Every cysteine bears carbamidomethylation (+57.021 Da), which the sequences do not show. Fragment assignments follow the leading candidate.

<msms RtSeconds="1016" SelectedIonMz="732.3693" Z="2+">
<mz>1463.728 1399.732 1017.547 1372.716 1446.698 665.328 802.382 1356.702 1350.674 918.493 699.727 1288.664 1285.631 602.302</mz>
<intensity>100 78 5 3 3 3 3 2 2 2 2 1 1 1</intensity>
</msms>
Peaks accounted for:
y10 2+	602.302
y6-NH3	802.382
y8	1017.547
Peptide call: LM(ox)ADVVEEETRR
Match confidence: tentative, 60%

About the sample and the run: The sample under study is from Mus musculus. The sample: extract: SDS-PAGE lane, in-gel tryptic digest. Proteins were subjected to digestion with trypsin. Acquisition instrument: timsTOF Pro.